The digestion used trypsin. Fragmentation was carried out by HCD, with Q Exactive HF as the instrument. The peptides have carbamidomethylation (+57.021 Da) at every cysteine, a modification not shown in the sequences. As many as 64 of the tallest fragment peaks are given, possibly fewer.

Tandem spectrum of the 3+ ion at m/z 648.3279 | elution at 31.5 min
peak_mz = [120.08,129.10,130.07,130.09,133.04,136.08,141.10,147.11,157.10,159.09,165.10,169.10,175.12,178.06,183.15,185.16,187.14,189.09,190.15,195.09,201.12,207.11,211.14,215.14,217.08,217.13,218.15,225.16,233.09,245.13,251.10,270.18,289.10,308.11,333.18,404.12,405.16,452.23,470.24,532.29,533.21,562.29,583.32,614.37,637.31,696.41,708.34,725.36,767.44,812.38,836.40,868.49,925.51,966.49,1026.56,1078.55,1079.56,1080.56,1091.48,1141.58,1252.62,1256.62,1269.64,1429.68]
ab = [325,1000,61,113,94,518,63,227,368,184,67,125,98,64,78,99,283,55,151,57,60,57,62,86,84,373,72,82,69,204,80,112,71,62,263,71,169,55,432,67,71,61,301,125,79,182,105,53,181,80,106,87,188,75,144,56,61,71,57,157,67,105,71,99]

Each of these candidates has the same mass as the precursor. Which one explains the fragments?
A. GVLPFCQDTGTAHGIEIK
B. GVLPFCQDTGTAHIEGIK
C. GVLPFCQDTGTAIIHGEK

C. b and y ion matches: 11 for A, 11 for B and 14 for C.

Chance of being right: 99%
Peaks accounted for: 120.08 imm F, 129.10 a_2, 130.09 y_1-NH3, 133.04 imm C(cam), 147.11 y_1, 157.10 b_2, 183.15 internal-LP-CO, 189.09 internal-DT-CO, 195.09 internal-HG, 211.14 internal-LP, 217.08 internal-DT, 217.13 internal-PF-CO, 245.13 internal-PF, 270.18 b_3, 289.10 internal-CQ, 308.11 internal-FC, 333.18 y_3, 404.12 internal-CQD, 405.16 internal-PFC, 452.23 y_4-H2O, 470.24 y_4, 562.29 y_11-H2O²⁺, 583.32 y_5, 696.41 y_6, 767.44 y_7, 868.49 y_8, 925.51 y_9, 1026.56 y_10, 1141.58 y_11, 1252.62 y_12-NH3, 1269.64 y_12, 1429.68 y_13